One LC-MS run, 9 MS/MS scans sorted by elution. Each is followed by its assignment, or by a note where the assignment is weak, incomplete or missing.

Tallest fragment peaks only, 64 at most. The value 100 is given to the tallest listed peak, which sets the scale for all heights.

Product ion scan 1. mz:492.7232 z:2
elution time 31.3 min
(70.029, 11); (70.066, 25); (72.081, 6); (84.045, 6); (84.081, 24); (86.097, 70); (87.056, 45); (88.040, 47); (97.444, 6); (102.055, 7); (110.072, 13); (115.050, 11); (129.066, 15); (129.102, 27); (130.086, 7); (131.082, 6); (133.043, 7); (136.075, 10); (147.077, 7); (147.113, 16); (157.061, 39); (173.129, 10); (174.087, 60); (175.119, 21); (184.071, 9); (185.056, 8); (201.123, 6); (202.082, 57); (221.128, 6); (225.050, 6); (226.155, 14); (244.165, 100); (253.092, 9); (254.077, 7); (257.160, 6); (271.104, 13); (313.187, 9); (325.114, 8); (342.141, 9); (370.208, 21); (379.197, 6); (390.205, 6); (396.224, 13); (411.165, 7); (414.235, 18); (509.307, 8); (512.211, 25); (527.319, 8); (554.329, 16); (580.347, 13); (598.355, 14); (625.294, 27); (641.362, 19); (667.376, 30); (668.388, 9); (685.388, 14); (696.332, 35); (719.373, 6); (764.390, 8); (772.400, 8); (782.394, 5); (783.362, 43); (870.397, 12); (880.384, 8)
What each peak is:
147.113  y1 +K
244.165  y2 +P
411.165  y3 +S[Phospho]
512.211  y4 +T
625.294  y5 +I
696.332  y6 +A
783.362  y7 +S
870.397  y8 +S
202.082  b2 +NS
129.102  y1-H2O
130.086  y1-NH3
226.155  y2-H2O
313.187  y3-H3PO4
414.235  y4-H3PO4
527.319  y5-H3PO4
598.355  y6-H3PO4
685.388  y7-H3PO4
184.071  b2-H2O
185.056  b2-NH3
271.104  b3-H2O
342.141  b4-H2O
87.056  a1
174.087  a2
70.066  Imm-P
84.081  Imm-K-NH3
86.097  Imm-L/I
Ranking:
1. NSSAITS[Phospho]PK, probability 0.98
Modified residues: phosphorylation on S7; Elemental formula: C37H66N11O18P; Precursor mass error: -0.7 ppm; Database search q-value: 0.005; From protein: Calcium/calmodulin-dependent protein kinase type II subunit beta (Camk2b, P28652); Species: Mus musculus; Precursor neutral mass: 983.432 Da

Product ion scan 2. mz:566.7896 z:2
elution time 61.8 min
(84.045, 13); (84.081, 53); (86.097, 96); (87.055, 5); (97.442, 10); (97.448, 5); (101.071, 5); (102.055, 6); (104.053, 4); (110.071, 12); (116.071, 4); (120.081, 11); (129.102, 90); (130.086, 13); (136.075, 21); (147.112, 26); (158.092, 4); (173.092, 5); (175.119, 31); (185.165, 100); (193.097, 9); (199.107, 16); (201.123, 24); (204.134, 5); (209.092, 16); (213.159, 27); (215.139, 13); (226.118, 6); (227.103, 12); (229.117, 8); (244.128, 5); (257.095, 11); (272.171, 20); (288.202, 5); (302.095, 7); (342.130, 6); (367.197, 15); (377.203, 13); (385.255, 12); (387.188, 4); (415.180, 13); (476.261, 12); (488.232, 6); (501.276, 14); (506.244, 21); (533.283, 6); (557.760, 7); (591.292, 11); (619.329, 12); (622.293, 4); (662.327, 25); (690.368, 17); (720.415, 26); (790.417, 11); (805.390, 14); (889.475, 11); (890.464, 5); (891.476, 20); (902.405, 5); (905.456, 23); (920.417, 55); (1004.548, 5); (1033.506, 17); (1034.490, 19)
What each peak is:
147.112  y1 +K
377.203  y3 +TE
506.244  y4 +E
619.329  y5 +I
690.368  y6 +A
805.390  y7 +N[Deamidated]
920.417  y8 +D
1033.506  y9 +L
213.159  b2 +VL
129.102  y1-H2O
130.086  y1-NH3
488.232  y4-H2O
902.405  y8-H2O
185.165  a2
302.095  internal-DN[Deamidated]A
415.180  internal-LDN[Deamidated]A
84.045  Imm-E-H2O
84.081  Imm-K-NH3
86.097  Imm-L/I
102.055  Imm-E
Ranking:
1. VLDN[Deamidated]AIETEK, probability 0.99
Modified residues: deamidation on N4; Elemental formula: C48H81N11O20; Precursor mass error: -1.1 ppm; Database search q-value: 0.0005; From protein: Spectrin beta chain, non-erythrocytic 1 (Sptbn1, Q62261); Species: Mus musculus; Precursor neutral mass: 1131.565 Da

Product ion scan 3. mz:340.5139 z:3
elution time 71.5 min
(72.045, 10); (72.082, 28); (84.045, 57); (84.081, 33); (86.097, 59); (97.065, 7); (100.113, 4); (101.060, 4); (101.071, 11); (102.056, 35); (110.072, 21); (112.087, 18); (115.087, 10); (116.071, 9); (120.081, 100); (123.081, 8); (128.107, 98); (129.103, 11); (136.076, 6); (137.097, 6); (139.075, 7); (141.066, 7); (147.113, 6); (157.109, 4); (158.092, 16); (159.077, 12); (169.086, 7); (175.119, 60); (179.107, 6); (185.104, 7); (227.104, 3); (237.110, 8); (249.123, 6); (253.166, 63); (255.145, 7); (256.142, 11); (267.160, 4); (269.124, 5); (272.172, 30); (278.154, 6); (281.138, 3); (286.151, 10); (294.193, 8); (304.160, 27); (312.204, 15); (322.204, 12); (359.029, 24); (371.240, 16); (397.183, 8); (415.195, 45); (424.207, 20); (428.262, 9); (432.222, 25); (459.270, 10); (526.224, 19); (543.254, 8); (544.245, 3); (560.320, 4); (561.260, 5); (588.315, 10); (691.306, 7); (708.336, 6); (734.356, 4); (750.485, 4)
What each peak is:
175.119  y1 +R
304.160  y2 +E
432.222  y3 +Q
561.260  y4 +E
281.138  y4²⁺
708.336  y5 +F
312.204  b2 +[Acetyl]-LR
459.270  b3 +F
588.315  b4 +E
157.109  y1-H2O
158.092  y1-NH3
286.151  y2-H2O
415.195  y3-NH3
543.254  y4-H2O
544.245  y4-NH3
691.306  y5-NH3
424.207  y6-NH3²⁺
294.193  b2-H2O
128.107  a1
560.320  a4
84.045  Imm-E-H2O
86.097  Imm-L/I
101.071  Imm-Q
102.056  Imm-E
112.087  Imm-R-NH3
120.081  Imm-F
Ranking:
1. [Acetyl]-LRFEQER, probability 0.85
Modified residues: acetylation on the N-terminus; Elemental formula: C44H70N14O14; Precursor mass error: +0.3 ppm; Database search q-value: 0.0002; Precursor neutral mass: 1018.520 Da

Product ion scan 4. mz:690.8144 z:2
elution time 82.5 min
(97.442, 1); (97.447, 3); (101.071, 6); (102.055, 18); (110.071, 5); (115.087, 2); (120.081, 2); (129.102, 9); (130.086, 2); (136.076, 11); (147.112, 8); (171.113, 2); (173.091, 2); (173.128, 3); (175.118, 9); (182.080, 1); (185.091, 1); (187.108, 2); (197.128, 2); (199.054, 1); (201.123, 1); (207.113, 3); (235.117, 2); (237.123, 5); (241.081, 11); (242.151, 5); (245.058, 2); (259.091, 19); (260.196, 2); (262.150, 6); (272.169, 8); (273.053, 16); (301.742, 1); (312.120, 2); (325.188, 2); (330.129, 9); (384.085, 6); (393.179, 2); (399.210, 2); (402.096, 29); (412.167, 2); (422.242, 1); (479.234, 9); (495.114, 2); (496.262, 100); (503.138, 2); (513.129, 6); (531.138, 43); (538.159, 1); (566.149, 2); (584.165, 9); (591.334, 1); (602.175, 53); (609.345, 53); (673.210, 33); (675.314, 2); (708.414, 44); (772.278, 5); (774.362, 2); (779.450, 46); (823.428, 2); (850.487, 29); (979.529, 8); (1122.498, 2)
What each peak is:
175.118  y1 +R
262.150  y2 +S
399.210  y3 +H
496.262  y4 +P
609.345  y5 +L
708.414  y6 +V
779.450  y7 +A
850.487  y8 +A
979.529  y9 +E
273.053  b2 +C[Pyro-carbamidomethyl]E
402.096  b3 +E
531.138  b4 +E
602.175  b5 +A
673.210  b6 +A
772.278  b7 +V
479.234  y4-NH3
591.334  y5-H2O
384.085  b3-H2O
513.129  b4-H2O
584.165  b5-H2O
245.058  a2
171.113  internal-AV
235.117  internal-PH
241.081  internal-EE-H2O
242.151  internal-AAV
259.091  internal-EE
312.120  internal-EEA-H2O
330.129  internal-EEA
102.055  Imm-E
110.071  Imm-H
Ranking:
1. C[Pyro-carbamidomethyl]EEEAAVLPHSR, probability 0.75
Precursor neutral mass: 1379.614 Da

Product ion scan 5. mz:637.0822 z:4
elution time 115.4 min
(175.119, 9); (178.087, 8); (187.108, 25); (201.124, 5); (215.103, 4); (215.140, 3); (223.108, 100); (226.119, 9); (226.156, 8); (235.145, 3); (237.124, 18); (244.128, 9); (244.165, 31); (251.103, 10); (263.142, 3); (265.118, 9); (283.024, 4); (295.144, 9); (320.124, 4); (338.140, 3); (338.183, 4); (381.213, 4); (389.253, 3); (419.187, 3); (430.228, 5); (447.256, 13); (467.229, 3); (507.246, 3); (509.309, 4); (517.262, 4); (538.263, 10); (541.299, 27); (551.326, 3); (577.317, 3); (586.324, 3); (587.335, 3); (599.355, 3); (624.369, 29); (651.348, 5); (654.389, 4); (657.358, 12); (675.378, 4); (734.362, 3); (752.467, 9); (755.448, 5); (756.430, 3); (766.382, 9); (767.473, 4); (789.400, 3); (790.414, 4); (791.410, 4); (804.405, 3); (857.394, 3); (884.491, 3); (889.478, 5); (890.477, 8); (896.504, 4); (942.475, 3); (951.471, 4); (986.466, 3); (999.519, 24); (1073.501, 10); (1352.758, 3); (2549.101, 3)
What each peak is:
244.165  y2 +PK
624.369  y6
752.467  y7 +K
889.478  y16²⁺
251.103  b2 +SY
226.156  y2-H2O
509.309  y5-H2O
320.124  b3-H2O
419.187  b4-H2O
223.108  a2
381.213  internal-PPSV
430.228  internal-SVDK
Ranking:
1. SYSVDKSPQDEGLC[Carbamidomethyl]LLKPPSVPK picked at isotope +1, probability 0.90
Modified residues: carbamidomethylation on C14; Elemental formula: C112H182N28O37S; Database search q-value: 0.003; From protein: [F-actin]-monooxygenase MICAL3 (Mical3, Q8CJ19); Species: Mus musculus; Precursor neutral mass: 2544.300 Da (M+1 peak)

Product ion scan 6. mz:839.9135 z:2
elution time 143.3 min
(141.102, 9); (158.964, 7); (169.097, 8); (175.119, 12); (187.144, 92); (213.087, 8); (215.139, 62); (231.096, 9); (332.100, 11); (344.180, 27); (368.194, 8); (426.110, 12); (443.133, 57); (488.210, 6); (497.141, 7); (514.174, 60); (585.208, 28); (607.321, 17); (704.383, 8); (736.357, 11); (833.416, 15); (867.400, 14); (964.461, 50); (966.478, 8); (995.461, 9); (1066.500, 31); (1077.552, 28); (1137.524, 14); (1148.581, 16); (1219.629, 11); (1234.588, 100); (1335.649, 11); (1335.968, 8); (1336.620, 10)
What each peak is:
175.119  y1 +R
607.321  y5
736.357  y6 +E
867.400  y7 +M
995.461  y8 +Q
1066.500  y9 +A
1137.524  y10 +A
1234.588  y11 +P
1335.649  y12 +T
215.139  b2 +TL
344.180  b3 +E
187.144  a2
141.102  internal-PA-CO
169.097  internal-PA
213.087  internal-ET-H2O
231.096  internal-ET
368.194  internal-PAAQ
Ranking:
1. TLETPAAQMEGFLN[Deamidated]R, probability 0.80
Precursor neutral mass: 1677.812 Da

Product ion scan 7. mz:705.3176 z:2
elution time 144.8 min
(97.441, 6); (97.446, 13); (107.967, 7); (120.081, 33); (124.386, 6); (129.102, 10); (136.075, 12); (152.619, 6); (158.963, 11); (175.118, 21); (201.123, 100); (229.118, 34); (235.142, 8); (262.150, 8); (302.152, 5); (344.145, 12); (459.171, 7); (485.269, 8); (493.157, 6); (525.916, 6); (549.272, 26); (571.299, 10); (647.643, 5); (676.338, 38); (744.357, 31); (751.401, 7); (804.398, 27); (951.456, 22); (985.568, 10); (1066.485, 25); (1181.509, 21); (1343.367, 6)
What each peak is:
175.118  y1 +R
262.150  y2 +S
676.338  y5 +S[Formyl]WL
804.398  y6 +Q
951.456  y7 +F
1066.485  y8 +D
1181.509  y9 +D
229.118  b2 +DL
344.145  b3 +D
459.171  b4 +D
201.123  a2
120.081  Imm-F
Ranking:
1. DLDDFQS[Formyl]WLSR, probability 0.80
Precursor neutral mass: 1408.621 Da

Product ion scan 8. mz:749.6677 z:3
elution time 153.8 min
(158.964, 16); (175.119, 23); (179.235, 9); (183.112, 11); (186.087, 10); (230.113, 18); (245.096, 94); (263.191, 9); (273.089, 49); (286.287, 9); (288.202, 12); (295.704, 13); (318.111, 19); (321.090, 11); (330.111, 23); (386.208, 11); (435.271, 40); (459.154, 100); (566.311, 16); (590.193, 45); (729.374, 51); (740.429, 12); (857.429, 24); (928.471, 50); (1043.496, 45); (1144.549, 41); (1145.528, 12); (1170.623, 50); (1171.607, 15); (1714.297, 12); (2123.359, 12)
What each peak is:
175.119  y1 +R
288.202  y2 +L
435.271  y3 +F
566.311  y4 +M
729.374  y5 +Y
857.429  y6 +Q
928.471  y7 +A
1043.496  y8 +D
1144.549  y9 +T
273.089  b2 +[Delta:H(2)C(2)]-DM
330.111  b3 +G
459.154  b4 +E
590.193  b5 +M
245.096  a2
186.087  internal-QG
230.113  internal-TQ
318.111  internal-MGE
Ranking:
1. [Delta:H(2)C(2)]-DMGEMVTQGQTDAQYMFLR, probability 0.90
Modified residues: an acetaldehyde adduct on the N-terminus; Precursor mass error: +0.3 ppm; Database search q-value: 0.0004; From protein: Spectrin beta chain, non-erythrocytic 1 (Sptbn1, Q62261); Species: Mus musculus; Precursor neutral mass: 2245.981 Da

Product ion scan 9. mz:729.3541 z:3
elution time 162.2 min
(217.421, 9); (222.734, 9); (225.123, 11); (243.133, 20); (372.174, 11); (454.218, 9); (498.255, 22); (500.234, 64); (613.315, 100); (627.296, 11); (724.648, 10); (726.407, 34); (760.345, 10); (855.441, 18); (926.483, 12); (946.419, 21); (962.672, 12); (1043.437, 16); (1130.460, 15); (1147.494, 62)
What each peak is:
498.255  y4
627.296  y5 +E
946.419  y8 +GDF
1147.494  y10 +SN
243.133  b2 +[Acetyl]-VT
372.174  b3 +E
500.234  b4 +Q
613.315  b5 +L
726.407  b6 +I
855.441  b7 +E
926.483  b8 +A
1043.437  y9-NH3
1130.460  y10-NH3
225.123  b2-H2O
Ranking:
1. [Acetyl]-VTEQLIEAISNGDFESYTK, probability 0.90
Modified residues: acetylation on the N-terminus; Elemental formula: C96H148N22O36; Precursor mass error: -1.0 ppm; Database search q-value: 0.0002; From protein: Calcium/calmodulin-dependent protein kinase type II subunit alpha (Camk2a, P11798); Species: Mus musculus; Precursor neutral mass: 2185.040 Da

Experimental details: Derived from Mus musculus. Experimental condition: material: whole brain lysate immunoprecipitate; treatment: control IgG IP; extract: gel plug in-gel tryptic digest. Enzyme used for proteolysis: trypsin. The spectra come from Q Exactive Plus, and fragmentation was by HCD.